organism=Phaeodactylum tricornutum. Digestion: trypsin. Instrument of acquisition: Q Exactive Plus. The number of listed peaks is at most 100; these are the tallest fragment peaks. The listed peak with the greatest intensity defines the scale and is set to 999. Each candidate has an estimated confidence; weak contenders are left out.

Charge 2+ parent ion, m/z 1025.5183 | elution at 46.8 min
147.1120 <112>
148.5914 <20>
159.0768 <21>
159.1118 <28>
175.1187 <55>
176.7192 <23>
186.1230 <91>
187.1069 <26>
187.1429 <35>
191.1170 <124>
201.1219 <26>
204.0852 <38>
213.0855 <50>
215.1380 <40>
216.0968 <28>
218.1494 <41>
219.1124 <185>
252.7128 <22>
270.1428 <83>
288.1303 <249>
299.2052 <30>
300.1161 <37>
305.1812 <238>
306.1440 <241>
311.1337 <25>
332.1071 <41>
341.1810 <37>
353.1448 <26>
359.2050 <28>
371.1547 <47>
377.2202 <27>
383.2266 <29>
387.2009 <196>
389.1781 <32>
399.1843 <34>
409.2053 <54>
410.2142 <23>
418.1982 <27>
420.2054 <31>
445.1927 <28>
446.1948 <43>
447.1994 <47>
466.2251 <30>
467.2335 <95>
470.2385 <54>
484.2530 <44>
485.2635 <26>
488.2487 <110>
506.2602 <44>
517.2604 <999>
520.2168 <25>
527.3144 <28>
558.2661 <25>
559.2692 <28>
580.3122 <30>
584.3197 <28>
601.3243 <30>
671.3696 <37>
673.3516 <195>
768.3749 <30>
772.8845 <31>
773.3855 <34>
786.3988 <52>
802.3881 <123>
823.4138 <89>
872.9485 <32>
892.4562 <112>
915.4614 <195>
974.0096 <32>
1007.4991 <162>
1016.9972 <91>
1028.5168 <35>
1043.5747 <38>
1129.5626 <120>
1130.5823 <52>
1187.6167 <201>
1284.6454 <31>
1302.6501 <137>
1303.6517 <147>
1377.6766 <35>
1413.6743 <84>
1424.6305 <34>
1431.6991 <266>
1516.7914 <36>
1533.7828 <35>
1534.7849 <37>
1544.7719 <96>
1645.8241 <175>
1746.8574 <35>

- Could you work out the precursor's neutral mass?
  Neutral mass: 2049.022 Da; formula: (m/z − 1.00728) × 2.

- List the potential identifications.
  AFSVTIEDGSKLEGVPDSAK
Reliability: 0.99

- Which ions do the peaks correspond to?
  147.11 → y_1
159.08 → internal SA
159.11 → internal SV-CO
187.11 → internal SV
187.14 → internal TI-CO
191.12 → a_2
201.12 → y_2-NH3
213.09 → internal PD
215.14 → internal TI
218.15 → y_2
219.11 → b_2
288.13 → b_3-H2O
300.12 → internal PDS
305.18 → y_3
306.14 → b_3
371.15 → internal PDSA
387.20 → b_4-H2O
399.18 → internal VPDS
420.21 → y_4
488.25 → b_5-H2O
506.26 → b_5
517.26 → y_5
559.27 → b_11-H2O^2
601.32 → b_6-H2O
673.35 → y_7
772.88 → y_15^2
773.39 → y_15^2 isotope
802.39 → y_8
823.41 → y_16^2
872.95 → y_17^2
915.46 → y_9
1017.00 → precursor-NH3^2
1043.57 → y_10
1187.62 → y_12
1284.65 → y_13-H2O
1302.65 → y_13
1303.65 → y_13 isotope
1377.68 → b_13
1413.67 → y_14-H2O
1431.70 → y_14
1533.78 → b_15
1534.78 → b_15 isotope
1544.77 → y_15
1645.82 → y_16

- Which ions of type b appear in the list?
  b2, b3, b5, b13 and b15.